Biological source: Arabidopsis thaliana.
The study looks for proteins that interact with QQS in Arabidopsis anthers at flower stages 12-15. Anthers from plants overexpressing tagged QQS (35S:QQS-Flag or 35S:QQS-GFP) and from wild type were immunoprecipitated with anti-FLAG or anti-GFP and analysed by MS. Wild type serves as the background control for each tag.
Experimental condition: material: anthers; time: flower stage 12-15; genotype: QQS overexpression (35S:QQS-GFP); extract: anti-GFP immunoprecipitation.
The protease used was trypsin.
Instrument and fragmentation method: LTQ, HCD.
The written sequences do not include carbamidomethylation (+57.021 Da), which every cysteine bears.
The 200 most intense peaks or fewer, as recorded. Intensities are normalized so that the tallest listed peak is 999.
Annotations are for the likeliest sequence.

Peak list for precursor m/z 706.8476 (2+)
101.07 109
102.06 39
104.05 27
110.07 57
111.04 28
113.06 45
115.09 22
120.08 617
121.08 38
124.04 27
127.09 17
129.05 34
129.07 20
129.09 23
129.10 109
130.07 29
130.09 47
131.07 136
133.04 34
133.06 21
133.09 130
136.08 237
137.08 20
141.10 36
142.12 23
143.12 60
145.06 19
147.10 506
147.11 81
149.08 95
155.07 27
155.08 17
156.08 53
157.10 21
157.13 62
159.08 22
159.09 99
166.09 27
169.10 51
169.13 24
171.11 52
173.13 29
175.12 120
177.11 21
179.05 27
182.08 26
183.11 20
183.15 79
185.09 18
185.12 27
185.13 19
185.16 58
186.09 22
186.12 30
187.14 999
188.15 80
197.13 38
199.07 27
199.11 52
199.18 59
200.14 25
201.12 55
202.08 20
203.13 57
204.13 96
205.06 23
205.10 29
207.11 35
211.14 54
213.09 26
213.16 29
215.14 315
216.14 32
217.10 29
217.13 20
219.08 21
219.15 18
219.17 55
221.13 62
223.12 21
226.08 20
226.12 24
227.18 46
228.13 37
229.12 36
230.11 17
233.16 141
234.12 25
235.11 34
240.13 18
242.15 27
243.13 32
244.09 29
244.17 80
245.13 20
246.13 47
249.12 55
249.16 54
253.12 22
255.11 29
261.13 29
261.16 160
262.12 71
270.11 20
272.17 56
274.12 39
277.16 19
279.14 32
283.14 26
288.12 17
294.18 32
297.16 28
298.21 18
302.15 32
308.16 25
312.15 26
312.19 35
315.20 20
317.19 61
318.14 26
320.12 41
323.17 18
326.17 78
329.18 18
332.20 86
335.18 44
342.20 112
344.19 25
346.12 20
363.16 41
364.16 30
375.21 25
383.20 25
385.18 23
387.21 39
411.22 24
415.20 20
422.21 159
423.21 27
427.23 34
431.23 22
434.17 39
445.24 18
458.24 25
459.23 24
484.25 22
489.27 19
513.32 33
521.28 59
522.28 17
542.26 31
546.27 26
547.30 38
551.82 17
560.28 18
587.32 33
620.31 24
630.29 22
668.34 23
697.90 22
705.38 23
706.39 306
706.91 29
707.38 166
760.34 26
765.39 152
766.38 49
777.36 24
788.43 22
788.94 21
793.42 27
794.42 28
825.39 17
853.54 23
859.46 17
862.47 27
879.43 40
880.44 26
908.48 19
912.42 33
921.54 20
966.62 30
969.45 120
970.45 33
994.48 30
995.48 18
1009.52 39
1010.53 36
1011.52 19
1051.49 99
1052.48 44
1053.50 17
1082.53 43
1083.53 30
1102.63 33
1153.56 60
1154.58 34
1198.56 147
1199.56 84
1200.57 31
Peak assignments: 147.11 y1 +K, 204.13 y2 +G, 335.18 y3 +M, 422.21 y4 +S, 521.28 y5 +V, 668.34 y6 +F, 879.43 y8 +NP, 1051.49 y10 +GD, 1198.56 y11 +F, 215.14 b2 +TI, 129.10 y1-H2O, 130.09 y1-NH3, 186.12 y2-H2O, 197.13 b2-H2O, 344.19 b3-H2O, 630.29 b6-H2O, 187.14 a2, 320.12 internal FGD, 431.23 internal PFVS, 434.17 internal FGDN, 458.24 internal NPFV, 104.05 imm(M), 120.08 imm(F), 121.08 imm(F) 13C, 188.15 a2 13C, 216.14 b2 13C, 423.21 y4 13C, 522.28 y5 13C, 880.44 y8 13C, 1199.56 y11 13C, 1200.57 y11 13C2
Matches:
1) TIFGDNPFVSMGK	near certain, 99%
Modified residues: none
Elemental formula: C64H97N15O19S
Precursor mass error: +0.0 ppm
Backbone bonds with an ion: 9 of 12
Protein's organism: Arabidopsis thaliana
Precursor neutral mass: 1411.681 Da